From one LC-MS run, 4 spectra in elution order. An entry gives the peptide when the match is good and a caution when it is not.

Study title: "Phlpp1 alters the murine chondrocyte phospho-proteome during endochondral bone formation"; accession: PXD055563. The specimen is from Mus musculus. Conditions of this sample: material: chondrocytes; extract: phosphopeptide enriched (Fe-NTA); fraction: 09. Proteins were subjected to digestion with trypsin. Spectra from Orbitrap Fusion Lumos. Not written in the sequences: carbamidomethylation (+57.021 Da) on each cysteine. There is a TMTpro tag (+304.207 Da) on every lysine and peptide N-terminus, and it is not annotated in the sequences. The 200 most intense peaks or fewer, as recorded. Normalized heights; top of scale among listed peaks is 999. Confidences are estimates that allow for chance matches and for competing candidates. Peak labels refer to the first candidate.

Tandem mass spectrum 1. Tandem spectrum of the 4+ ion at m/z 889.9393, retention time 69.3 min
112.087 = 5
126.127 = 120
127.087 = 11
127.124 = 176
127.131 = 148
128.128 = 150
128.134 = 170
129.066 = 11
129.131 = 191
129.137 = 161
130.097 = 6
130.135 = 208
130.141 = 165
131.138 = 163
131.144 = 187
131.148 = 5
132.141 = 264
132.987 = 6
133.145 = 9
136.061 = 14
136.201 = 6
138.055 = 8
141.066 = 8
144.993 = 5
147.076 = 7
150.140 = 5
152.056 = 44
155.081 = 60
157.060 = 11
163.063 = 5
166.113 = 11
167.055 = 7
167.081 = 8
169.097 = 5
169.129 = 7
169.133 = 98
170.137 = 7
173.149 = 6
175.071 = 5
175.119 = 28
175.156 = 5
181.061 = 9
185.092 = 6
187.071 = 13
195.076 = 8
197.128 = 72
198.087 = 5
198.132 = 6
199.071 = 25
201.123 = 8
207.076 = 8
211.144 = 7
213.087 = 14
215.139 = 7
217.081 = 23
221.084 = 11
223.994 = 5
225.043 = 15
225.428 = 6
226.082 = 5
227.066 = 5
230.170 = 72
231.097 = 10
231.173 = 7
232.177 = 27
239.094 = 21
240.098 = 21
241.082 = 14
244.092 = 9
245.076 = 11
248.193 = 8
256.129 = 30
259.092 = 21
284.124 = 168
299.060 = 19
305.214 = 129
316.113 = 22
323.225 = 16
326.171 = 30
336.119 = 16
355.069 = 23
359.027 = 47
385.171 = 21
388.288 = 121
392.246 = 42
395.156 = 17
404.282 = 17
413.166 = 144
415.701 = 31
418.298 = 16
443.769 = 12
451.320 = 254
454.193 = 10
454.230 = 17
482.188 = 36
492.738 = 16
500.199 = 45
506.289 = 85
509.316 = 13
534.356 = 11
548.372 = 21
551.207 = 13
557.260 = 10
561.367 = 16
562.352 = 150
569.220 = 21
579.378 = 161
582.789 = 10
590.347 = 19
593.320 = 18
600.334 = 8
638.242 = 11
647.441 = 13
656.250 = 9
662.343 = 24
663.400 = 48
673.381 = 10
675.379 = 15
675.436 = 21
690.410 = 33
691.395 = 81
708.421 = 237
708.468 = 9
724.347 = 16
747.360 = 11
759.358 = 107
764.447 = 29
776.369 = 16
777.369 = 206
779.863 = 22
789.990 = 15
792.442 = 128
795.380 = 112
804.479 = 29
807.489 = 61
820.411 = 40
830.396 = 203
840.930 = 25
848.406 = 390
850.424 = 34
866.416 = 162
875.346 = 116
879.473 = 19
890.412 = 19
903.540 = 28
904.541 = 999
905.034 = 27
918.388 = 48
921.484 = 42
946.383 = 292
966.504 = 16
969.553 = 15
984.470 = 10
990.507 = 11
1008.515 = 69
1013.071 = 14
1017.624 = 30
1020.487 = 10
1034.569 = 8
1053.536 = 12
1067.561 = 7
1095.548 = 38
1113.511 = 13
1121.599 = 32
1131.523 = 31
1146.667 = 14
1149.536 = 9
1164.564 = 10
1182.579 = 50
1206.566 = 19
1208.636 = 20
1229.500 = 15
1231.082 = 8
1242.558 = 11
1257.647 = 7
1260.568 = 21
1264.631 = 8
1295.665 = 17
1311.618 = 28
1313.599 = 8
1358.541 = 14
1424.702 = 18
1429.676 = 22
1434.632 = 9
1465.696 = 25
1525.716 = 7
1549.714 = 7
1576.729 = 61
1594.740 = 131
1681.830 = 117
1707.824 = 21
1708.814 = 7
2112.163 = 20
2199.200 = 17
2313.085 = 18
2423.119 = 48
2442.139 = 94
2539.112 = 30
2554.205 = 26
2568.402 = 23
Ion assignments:
m/z 126.127: reporter ion
m/z 127.087: internal PG-CO
m/z 127.124: reporter ion
m/z 127.131: reporter ion
m/z 128.128: reporter ion
m/z 128.134: reporter ion
m/z 129.131: reporter ion
m/z 129.137: reporter ion
m/z 130.135: reporter ion
m/z 130.141: reporter ion
m/z 131.138: reporter ion
m/z 131.144: reporter ion
m/z 131.148: reporter ion
m/z 132.141: reporter ion
m/z 133.145: reporter ion
m/z 147.076: internal SS-CO
m/z 155.081: internal PG
m/z 157.060: internal SS-H2O
m/z 169.097: internal AP
m/z 169.133: internal PV-CO
m/z 170.137: internal PV-CO M+1
m/z 175.071: internal SS
m/z 187.071: internal DA
m/z 197.128: internal PV
m/z 198.132: internal PV M+1
m/z 199.071: internal ES-H2O
m/z 211.144: internal IP
m/z 213.087: internal ET-H2O
m/z 217.081: internal ES
m/z 231.097: internal ET
m/z 241.082: internal EE-H2O
m/z 259.092: internal EE
m/z 284.124: internal DAP
m/z 305.214: tag ion
m/z 316.113: internal GEE
m/z 326.171: internal PVE
m/z 392.246: b(1)
m/z 413.166: internal PGEE
m/z 443.769: y(5)-H2O++
m/z 451.320: y(1)
m/z 454.230: internal PVEQ
m/z 500.199: internal PGEES
m/z 506.289: b(2)
m/z 509.316: y(6)++
m/z 561.367: y(2)-H2O
m/z 562.352: y(2)-NH3
m/z 579.378: y(2)
m/z 593.320: b(3)
m/z 662.343: b(4)-H3PO4
m/z 663.400: internal TEK
m/z 675.436: internal KEI
m/z 690.410: y(3)-H2O
m/z 691.395: y(3)-NH3
m/z 708.421: y(3)
m/z 777.369: b(5)-H3PO4
m/z 789.990: y(8)++
m/z 792.442: internal ETEK
m/z 804.479: internal EKEI
m/z 807.489: y(4)
m/z 848.406: b(6)-H3PO4
m/z 875.346: b(5)
m/z 904.541: y(5)
m/z 918.388: a(6)
m/z 946.383: b(6)
m/z 969.553: y(11)++
m/z 1013.071: y(12)++
m/z 1017.624: y(6)
m/z 1131.523: b(9)-H3PO4
m/z 1146.667: y(7)
m/z 1229.500: b(9)
m/z 1257.647: y(17)++
m/z 1260.568: b(10)-H3PO4
m/z 1358.541: b(10)
m/z 1434.632: b(12)-H3PO4
m/z 2112.163: y(13)
m/z 2199.200: y(14)
m/z 2313.085: b(17)-H3PO4
m/z 2442.139: b(18)-H3PO4
Matches:
1. SNSS[Phospho]DAPGEESSSETEKEIPVEQK [95%]

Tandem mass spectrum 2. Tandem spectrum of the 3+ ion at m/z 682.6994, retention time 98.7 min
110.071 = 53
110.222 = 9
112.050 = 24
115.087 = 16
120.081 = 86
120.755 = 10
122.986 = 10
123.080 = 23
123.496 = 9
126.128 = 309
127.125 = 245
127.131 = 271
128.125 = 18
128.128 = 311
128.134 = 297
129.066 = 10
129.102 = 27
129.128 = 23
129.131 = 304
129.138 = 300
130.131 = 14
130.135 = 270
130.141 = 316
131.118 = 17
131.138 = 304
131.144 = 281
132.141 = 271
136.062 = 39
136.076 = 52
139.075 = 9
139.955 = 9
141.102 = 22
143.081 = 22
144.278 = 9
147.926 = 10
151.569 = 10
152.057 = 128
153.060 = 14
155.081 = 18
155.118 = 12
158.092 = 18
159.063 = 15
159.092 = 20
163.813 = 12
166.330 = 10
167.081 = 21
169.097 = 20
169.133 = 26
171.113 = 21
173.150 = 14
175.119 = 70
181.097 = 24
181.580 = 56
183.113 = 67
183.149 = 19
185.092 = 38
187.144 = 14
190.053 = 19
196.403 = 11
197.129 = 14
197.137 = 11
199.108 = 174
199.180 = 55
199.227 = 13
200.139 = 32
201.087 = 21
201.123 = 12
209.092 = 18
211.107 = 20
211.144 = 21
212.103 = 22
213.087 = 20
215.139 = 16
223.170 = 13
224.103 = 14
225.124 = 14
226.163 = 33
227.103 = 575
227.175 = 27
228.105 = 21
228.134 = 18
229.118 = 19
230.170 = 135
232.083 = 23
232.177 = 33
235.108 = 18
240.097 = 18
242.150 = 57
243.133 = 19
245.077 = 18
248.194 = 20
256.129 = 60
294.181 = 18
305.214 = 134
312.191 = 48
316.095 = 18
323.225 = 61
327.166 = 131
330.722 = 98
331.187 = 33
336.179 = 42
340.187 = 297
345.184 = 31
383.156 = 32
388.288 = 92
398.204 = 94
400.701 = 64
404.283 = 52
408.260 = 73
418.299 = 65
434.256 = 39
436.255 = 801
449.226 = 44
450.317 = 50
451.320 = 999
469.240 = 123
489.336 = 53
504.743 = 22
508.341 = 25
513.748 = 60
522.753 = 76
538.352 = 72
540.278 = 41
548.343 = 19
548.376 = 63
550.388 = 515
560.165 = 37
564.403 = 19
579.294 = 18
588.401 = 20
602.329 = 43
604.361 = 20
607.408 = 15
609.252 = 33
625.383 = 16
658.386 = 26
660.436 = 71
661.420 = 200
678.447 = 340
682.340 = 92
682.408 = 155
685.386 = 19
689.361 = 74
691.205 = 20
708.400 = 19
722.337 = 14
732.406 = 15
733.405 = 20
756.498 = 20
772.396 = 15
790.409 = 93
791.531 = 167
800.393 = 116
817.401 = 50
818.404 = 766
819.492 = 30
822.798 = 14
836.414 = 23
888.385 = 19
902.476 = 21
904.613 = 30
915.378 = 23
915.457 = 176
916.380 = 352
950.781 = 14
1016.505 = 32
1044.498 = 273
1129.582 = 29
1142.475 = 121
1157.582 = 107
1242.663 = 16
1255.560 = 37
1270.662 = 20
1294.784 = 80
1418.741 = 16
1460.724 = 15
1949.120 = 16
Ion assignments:
m/z 126.128: reporter ion
m/z 127.125: reporter ion
m/z 127.131: reporter ion
m/z 128.125: reporter ion
m/z 128.128: reporter ion
m/z 128.134: reporter ion
m/z 129.128: reporter ion
m/z 129.131: reporter ion
m/z 129.138: reporter ion
m/z 130.131: reporter ion
m/z 130.135: reporter ion
m/z 130.141: reporter ion
m/z 131.138: reporter ion
m/z 131.144: reporter ion
m/z 132.141: reporter ion
m/z 167.081: internal PS-H2O
m/z 185.092: internal PS
m/z 199.108: internal EP-CO
m/z 199.180: internal LI-CO
m/z 200.139: internal QV-CO
m/z 209.092: internal EP-H2O
m/z 215.139: internal EL-CO
m/z 225.124: internal EL-H2O
m/z 226.163: y(1)++
m/z 227.103: internal EP
m/z 227.175: internal LI
m/z 228.105: internal EP M+1
m/z 228.134: internal QV
m/z 242.150: internal IQ
m/z 243.133: internal EL
m/z 305.214: tag ion
m/z 340.187: internal PEL
m/z 408.260: a(1)
m/z 436.255: b(1)
m/z 451.320: y(1)
m/z 550.388: y(2)
m/z 602.329: b(3)-H2O
m/z 660.436: y(3)-H2O
m/z 661.420: y(3)-NH3
m/z 678.447: y(3)
m/z 689.361: b(4)-H3PO4
m/z 791.531: y(4)
m/z 818.404: b(5)-H3PO4
m/z 888.385: a(5)
m/z 904.613: y(5)
m/z 915.457: b(6)-H3PO4
m/z 916.380: b(5)
m/z 1044.498: b(7)-H3PO4
m/z 1142.475: b(7)
m/z 1157.582: b(8)-H3PO4
m/z 1255.560: b(8)
m/z 1270.662: b(9)-H3PO4
Matches:
1. MPSS[Phospho]EPELIQVK [50%]
2. MPS[Phospho]SEPELIQVK [45%]

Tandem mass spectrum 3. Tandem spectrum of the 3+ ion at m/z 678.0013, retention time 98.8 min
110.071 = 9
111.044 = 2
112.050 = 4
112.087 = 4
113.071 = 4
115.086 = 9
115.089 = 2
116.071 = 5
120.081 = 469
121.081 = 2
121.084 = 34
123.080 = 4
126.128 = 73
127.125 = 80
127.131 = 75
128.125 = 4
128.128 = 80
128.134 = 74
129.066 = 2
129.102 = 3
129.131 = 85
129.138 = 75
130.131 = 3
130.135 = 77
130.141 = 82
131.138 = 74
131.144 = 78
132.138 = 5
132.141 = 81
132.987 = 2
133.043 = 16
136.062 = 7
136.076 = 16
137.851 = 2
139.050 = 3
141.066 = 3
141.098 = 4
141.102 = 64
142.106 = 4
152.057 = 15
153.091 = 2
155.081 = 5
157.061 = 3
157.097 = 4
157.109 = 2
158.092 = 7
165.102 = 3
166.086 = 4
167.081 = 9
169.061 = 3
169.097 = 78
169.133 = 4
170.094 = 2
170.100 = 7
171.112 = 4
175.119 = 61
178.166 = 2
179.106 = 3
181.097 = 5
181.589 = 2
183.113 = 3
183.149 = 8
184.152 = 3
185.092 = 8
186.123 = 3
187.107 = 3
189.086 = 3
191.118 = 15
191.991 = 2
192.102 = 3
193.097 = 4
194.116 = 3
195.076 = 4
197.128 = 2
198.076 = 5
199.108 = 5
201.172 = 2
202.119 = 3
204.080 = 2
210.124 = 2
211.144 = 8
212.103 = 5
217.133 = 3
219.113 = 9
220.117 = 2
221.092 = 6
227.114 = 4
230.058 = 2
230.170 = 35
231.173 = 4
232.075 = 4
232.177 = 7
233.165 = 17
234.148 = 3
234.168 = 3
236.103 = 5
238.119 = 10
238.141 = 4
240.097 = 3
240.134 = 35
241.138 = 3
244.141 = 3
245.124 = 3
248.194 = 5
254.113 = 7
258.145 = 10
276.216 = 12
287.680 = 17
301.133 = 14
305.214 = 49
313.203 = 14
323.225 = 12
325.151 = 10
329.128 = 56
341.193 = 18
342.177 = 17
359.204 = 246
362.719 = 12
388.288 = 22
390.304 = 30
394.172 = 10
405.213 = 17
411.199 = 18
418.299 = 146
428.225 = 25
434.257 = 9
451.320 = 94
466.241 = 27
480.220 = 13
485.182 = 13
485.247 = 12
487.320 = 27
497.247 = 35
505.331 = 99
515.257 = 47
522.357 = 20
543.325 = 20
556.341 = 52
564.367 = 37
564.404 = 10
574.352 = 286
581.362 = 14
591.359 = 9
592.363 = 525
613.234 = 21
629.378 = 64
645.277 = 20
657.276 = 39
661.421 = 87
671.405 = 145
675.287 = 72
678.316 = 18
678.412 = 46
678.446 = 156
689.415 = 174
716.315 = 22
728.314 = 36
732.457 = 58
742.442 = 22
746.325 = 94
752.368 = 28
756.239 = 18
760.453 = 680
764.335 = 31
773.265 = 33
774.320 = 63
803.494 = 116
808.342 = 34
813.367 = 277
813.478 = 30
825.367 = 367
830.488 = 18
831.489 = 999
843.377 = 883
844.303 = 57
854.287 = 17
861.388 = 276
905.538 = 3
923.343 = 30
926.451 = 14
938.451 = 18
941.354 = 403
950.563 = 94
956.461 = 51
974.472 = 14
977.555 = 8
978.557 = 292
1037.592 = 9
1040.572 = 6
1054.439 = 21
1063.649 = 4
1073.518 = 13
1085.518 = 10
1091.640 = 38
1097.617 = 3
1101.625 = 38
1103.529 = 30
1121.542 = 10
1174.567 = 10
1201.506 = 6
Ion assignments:
m/z 112.087: imm. R-NH3
m/z 120.081: imm. F
m/z 121.084: imm. F M+1
m/z 126.128: reporter ion
m/z 127.125: reporter ion
m/z 127.131: reporter ion
m/z 128.125: reporter ion
m/z 128.128: reporter ion
m/z 128.134: reporter ion
m/z 129.131: reporter ion
m/z 129.138: reporter ion
m/z 130.131: reporter ion
m/z 130.135: reporter ion
m/z 130.141: reporter ion
m/z 131.138: reporter ion
m/z 131.144: reporter ion
m/z 132.138: reporter ion
m/z 132.141: reporter ion
m/z 133.043: imm. C(cam)
m/z 141.102: internal PA-CO
m/z 142.106: internal PA-CO M+1
m/z 157.097: internal SP-CO
m/z 157.109: y(1)-H2O
m/z 158.092: y(1)-NH3
m/z 167.081: internal SP-H2O
m/z 169.097: internal PA
m/z 170.100: internal PA M+1
m/z 175.119: y(1)
m/z 183.149: internal LP-CO
m/z 184.152: internal LP-CO M+1
m/z 185.092: internal SP
m/z 191.118: internal AF-CO
m/z 204.080: internal AC-CO
m/z 211.144: internal LP
m/z 219.113: internal AF
m/z 220.117: internal AF M+1
m/z 232.075: internal AC
m/z 240.134: internal PAA
m/z 241.138: internal PAA M+1
m/z 244.141: y(2)-H2O
m/z 245.124: y(2)-NH3
m/z 305.214: tag ion
m/z 329.128: internal PAC
m/z 341.193: y(3)-H2O
m/z 342.177: y(3)-NH3
m/z 359.204: y(3)
m/z 390.304: a(1)
m/z 418.299: b(1)
m/z 428.225: y(4)-H3PO4
m/z 487.320: b(2)-H2O
m/z 505.331: b(2)
m/z 515.257: y(5)-H3PO4
m/z 564.367: a(3)
m/z 574.352: b(3)-H2O
m/z 592.363: b(3)
m/z 613.234: y(5)
m/z 661.421: a(4)
m/z 671.405: b(4)-H2O
m/z 675.287: y(6)-H3PO4
m/z 689.415: b(4)
m/z 732.457: a(5)
m/z 742.442: b(5)-H2O
m/z 746.325: y(7)-H3PO4
m/z 756.239: y(6)-NH3
m/z 760.453: b(5)
m/z 764.335: y(14)++
m/z 773.265: y(6)
m/z 803.494: a(6)
m/z 813.478: b(6)-H2O
m/z 831.489: b(6)
m/z 843.377: y(8)-H3PO4
m/z 844.303: y(7)
m/z 923.343: y(8)-H2O
m/z 941.354: y(8)
m/z 950.563: a(7)
m/z 956.461: y(9)-H3PO4
m/z 978.557: b(7)
m/z 1054.439: y(9)
m/z 1063.649: a(8)
m/z 1091.640: b(8)
m/z 1103.529: y(10)-H3PO4
m/z 1174.567: y(11)-H3PO4
m/z 1201.506: y(10)
Matches:
1. LSSPAAFLPACSS[Phospho]PSR [90%]
2. LSSPAAFLPACS[Phospho]SPSR [5%]

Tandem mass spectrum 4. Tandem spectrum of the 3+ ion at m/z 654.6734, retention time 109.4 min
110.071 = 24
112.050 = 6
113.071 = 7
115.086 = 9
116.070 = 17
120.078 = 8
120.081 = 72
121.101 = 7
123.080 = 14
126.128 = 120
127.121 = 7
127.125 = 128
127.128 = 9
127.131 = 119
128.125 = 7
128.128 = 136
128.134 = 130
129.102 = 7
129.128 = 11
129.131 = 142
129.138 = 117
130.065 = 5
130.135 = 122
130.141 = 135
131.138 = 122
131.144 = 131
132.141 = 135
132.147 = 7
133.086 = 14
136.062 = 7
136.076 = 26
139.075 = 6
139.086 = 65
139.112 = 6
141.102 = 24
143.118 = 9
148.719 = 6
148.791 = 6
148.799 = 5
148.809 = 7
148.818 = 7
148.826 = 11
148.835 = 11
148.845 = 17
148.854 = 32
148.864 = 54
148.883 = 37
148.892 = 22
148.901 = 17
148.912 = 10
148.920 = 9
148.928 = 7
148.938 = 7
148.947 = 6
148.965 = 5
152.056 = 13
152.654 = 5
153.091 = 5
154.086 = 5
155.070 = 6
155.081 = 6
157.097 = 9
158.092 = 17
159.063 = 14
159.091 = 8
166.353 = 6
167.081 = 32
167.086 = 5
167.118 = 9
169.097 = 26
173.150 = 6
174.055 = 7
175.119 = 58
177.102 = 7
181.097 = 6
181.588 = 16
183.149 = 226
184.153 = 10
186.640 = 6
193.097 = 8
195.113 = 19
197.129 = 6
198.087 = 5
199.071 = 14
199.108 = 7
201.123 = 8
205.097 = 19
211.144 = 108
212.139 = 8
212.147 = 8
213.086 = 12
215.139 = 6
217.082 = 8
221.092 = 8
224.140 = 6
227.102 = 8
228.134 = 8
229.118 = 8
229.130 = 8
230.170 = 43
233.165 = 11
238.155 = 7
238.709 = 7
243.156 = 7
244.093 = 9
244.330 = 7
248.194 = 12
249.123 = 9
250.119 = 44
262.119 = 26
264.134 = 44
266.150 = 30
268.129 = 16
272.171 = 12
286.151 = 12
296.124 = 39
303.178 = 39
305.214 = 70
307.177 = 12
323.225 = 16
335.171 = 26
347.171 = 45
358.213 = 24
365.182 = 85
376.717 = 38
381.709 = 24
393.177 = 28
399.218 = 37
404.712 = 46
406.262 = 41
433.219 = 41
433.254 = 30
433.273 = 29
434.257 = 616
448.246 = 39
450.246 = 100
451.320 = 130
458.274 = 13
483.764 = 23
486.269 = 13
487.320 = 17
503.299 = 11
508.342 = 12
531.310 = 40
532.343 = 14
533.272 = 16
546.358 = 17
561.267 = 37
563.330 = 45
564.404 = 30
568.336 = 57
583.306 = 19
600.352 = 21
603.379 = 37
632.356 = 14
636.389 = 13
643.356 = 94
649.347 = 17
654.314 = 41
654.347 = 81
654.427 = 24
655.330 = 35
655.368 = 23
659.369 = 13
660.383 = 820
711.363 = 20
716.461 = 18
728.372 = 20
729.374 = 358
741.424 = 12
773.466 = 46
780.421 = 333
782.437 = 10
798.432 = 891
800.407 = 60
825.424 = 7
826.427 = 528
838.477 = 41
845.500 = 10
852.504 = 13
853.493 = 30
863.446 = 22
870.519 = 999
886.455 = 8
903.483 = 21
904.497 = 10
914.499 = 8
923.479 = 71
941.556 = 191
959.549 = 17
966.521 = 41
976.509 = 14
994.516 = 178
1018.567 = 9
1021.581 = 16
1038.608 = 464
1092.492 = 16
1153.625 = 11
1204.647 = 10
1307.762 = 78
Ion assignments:
m/z 120.081: imm. F
m/z 126.128: reporter ion
m/z 127.121: reporter ion
m/z 127.125: reporter ion
m/z 127.128: reporter ion
m/z 127.131: reporter ion
m/z 128.125: reporter ion
m/z 128.128: reporter ion
m/z 128.134: reporter ion
m/z 129.128: reporter ion
m/z 129.131: reporter ion
m/z 129.138: reporter ion
m/z 130.135: reporter ion
m/z 130.141: reporter ion
m/z 131.138: reporter ion
m/z 131.144: reporter ion
m/z 132.141: reporter ion
m/z 132.147: reporter ion
m/z 141.102: internal PA-CO
m/z 158.092: y(1)-NH3
m/z 167.118: internal PP-CO
m/z 169.097: internal PA
m/z 175.119: y(1)
m/z 177.102: internal FG-CO
m/z 183.149: internal PI-CO
m/z 184.153: internal PI-CO M+1
m/z 195.113: internal PP
m/z 199.108: internal PE-CO
m/z 205.097: internal FG
m/z 211.144: internal PI
m/z 212.147: internal PI M+1
m/z 227.102: internal PE
m/z 229.130: y(2)-NH3
m/z 266.150: internal PPA
m/z 286.151: y(3)-NH3
m/z 303.178: y(3)
m/z 305.214: tag ion
m/z 358.213: internal PLF
m/z 406.262: a(1)
m/z 433.219: y(4)-NH3
m/z 434.257: b(1)
m/z 450.246: y(4)
m/z 486.269: internal PLFGA
m/z 531.310: b(2)
m/z 563.330: y(5)
m/z 568.336: y(11)++
m/z 632.356: a(3)
m/z 643.356: y(6)-NH3
m/z 660.383: y(6)
m/z 729.374: b(4)-H3PO4
m/z 773.466: y(7)
m/z 826.427: b(5)-H3PO4
m/z 853.493: y(8)-NH3
m/z 870.519: y(8)
m/z 923.479: b(6)-H3PO4
m/z 941.556: y(9)
m/z 994.516: b(7)-H3PO4
m/z 1021.581: y(10)-NH3
m/z 1038.608: y(10)
m/z 1092.492: b(7)
m/z 1204.647: b(9)-H3PO4
Matches:
1. EPES[Phospho]PPAPIPLFGAR [99%]